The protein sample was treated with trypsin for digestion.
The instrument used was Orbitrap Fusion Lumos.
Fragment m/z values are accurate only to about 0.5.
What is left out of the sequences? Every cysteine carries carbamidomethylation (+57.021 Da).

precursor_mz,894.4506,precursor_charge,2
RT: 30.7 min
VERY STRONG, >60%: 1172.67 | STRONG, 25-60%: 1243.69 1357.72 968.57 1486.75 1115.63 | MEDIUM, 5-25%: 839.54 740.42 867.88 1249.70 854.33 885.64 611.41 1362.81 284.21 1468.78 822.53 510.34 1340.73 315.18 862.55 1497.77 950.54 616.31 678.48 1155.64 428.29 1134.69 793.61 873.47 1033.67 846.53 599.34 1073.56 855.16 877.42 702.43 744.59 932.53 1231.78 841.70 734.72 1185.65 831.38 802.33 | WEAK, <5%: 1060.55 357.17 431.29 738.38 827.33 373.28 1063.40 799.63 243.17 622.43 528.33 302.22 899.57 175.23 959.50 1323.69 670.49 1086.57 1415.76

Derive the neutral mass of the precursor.
The expression (m/z − 1.00728) × 2 evaluates to 1786.887 Da.

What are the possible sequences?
{"STIENAGFEVETHVVR": 0.99}

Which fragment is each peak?
175.23 y(1)
373.28 y(3)
510.34 y(4)
611.41 y(5)
740.42 y(6)
839.54 y(7)
968.57 y(8)
1115.63 y(9)
1172.67 y(10)
1243.69 y(11)
622.43 y(11)(2+)
1357.72 y(12)
1486.75 y(13)
302.22 b(3)
431.29 b(4)
616.31 b(6)
1415.76 b(13)
822.53 y(7)-NH3
950.54 y(8)-H2O
1155.64 y(10)-NH3
1340.73 y(12)-NH3
1468.78 y(13)-H2O
284.21 b(3)-H2O
528.33 b(5)-NH3
599.34 b(6)-NH3
802.33 b(8)-H2O
932.53 b(9)-NH3
1497.77 b(14)-NH3
885.64 precursor-H2O(2+)

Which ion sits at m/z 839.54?
The m/z 839.54 peak is y(7), meaning the last 7 residues (VETHVVR), charge 1+.

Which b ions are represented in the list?
b3, b4, b6 and b13.

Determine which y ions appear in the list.
y1, y3, y4, y5, y6, y7, y8, y9, y10, y11, y12 and y13.